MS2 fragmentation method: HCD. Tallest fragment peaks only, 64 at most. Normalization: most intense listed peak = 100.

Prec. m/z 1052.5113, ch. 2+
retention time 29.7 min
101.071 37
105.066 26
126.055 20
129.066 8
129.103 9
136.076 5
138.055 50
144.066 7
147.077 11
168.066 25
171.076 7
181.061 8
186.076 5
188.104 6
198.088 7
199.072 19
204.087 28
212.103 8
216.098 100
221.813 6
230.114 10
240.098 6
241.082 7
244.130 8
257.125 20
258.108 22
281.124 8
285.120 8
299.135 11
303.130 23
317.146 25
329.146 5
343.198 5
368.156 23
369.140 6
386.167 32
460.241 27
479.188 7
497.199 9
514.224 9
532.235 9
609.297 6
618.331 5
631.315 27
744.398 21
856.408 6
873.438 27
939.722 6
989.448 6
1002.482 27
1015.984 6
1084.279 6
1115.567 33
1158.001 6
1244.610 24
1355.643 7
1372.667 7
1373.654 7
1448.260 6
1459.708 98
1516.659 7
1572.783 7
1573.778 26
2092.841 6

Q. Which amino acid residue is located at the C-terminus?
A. Q = glutamine.

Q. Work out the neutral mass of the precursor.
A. The m/z less the proton mass (1.00728), all multiplied by 2, is 2103.008 Da.

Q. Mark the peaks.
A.
147.08 y1 +Q
631.32 y5
744.40 y6 +L
873.44 y7 +E
1002.48 y8 +E
1115.57 y9 +L
1244.61 y10 +E
1372.67 y11 +Q
1459.71 y12 +S
1572.78 y13 +I
216.10 b2 +SQ
303.13 b3 +S
532.24 b5 +TQ
989.45 b9
129.07 y1-H2O
257.13 y2-H2O
258.11 y2-NH3
856.41 y7-NH3
1355.64 y11-NH3
198.09 b2-H2O
199.07 b2-NH3
285.12 b3-H2O
386.17 b4-H2O
514.22 b5-H2O
188.10 a2
212.10 internal TQ-H2O
230.11 internal TQ
299.14 internal QST-H2O
317.15 internal QST
329.15 internal AEQ
343.20 internal TQI
101.07 imm(Q)

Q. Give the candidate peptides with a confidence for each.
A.
- SQSTQISQELEELRAEQQ	99%

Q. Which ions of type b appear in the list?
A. b2, b3, b5 and b9.

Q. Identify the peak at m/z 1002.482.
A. Ion: y8. m/z: 1002.482. Corresponds to the last 8 residues (EELRAEQQ), charge 1+.